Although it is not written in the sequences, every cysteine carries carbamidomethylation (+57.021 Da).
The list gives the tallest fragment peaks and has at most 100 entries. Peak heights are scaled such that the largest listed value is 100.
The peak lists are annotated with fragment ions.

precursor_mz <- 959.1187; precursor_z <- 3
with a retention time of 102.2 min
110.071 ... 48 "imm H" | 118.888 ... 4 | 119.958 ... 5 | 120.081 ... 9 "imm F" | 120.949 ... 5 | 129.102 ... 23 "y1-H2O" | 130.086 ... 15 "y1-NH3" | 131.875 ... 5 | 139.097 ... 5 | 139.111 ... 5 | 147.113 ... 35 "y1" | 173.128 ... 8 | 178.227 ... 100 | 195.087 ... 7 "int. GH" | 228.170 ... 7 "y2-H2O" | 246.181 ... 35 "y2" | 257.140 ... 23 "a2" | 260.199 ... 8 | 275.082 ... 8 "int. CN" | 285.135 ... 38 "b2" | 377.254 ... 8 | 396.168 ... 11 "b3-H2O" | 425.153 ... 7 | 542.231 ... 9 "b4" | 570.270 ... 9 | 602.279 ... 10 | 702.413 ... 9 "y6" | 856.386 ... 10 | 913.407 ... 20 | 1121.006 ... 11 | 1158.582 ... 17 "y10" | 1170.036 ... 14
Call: HFEQM(ox)KDDAIVCNIGHFDVEIDVK 0.90
Calculated mass: 2874.3317 Da
Matched intensity: 55%
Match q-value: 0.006
Measured neutral mass: 2874.334 Da

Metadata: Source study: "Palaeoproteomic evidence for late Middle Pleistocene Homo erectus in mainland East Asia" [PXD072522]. Sample conditions: method: data-dependent acquisition. Proteins were cut into peptides with trypsin. The experiment used HCD for fragmentation.